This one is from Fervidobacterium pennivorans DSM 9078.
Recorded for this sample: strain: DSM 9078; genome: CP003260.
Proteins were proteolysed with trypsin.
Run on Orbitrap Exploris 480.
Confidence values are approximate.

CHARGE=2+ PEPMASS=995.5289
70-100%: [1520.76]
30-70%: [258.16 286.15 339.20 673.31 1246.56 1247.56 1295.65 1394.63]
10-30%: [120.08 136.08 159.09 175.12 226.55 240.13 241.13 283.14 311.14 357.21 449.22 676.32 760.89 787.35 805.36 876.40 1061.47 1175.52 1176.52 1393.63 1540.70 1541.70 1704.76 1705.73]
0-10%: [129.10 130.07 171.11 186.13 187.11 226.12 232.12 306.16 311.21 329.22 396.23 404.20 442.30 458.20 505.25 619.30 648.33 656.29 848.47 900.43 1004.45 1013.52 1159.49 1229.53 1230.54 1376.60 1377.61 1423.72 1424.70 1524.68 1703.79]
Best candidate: GISVIPGAPANLINPPSGC(cam)R, firm, 99%
PTMs: carbamidomethylation on C19
Elemental formula: C86H144N26O26S
Mass error: -1.7 ppm
Intensity explained: 35%
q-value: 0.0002
Protein: Oligopeptide/dipeptide ABC transporter, ATP-binding protein (Ferpe_0406, H9UAK3)
Protein's organism: Fervidobacterium pennivorans
Fragment ions: b2 171.11; y1 175.12; internal PGA 226.12; b3-H2O 240.13; a4 329.22; b4-H2O 339.20; b4 357.21; internal PANL 396.23; y12(2+) 648.33; y6-NH3 656.29; y6 673.31; y15(2+) 760.89; y7 787.35; y8 900.43; y9 1013.52; y12 1295.65; y14 1423.72; y15 1520.76
Likely co-fragmented peptide: WVYFFANGQAEGNAQMR, charge 2, m/z 994.96; its peaks: b2 286.15; y2 306.16; b3 449.22; y4 505.25; y5 619.30; y6 676.32; y7 805.36; y8 876.40; y9 1004.45; y10 1061.47; y11 1175.52; y12 1246.56; y13 1393.63; y14 1540.70